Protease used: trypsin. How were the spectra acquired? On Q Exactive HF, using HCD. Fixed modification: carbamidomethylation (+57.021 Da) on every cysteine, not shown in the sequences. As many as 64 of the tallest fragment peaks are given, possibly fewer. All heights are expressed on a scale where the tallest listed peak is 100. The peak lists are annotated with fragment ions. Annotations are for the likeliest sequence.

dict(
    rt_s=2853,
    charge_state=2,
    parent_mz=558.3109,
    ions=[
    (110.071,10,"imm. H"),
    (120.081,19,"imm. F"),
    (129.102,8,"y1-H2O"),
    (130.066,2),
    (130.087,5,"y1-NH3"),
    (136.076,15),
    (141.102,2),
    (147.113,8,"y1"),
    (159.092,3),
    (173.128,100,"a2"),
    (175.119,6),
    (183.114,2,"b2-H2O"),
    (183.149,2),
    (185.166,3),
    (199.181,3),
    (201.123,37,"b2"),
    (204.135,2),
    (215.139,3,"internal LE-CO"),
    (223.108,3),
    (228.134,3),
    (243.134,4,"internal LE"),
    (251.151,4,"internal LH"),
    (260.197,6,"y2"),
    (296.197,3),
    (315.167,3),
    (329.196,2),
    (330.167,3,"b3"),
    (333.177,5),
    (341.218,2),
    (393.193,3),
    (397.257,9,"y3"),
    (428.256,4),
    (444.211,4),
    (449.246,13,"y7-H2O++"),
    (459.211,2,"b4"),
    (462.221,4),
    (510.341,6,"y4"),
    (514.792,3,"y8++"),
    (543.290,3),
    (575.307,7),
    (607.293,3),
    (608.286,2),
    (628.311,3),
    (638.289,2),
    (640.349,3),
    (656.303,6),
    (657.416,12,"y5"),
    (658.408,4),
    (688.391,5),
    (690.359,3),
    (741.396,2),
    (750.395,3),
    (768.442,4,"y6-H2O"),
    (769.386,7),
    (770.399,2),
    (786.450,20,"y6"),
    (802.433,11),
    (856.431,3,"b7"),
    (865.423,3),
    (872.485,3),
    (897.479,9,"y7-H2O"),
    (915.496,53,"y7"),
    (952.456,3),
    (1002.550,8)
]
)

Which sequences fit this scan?
SLEEFLHLK - 0.99

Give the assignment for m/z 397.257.
m/z 397.257 = y3; the last 3 residues (HLK), charge 1+.

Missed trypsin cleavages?
None.

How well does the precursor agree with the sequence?
With a calculated m/z of 558.3084, the error comes to +4.5 ppm.

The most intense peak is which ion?
It is a2 at m/z 173.128: the first 2 residues (SL), charge 1+, minus CO.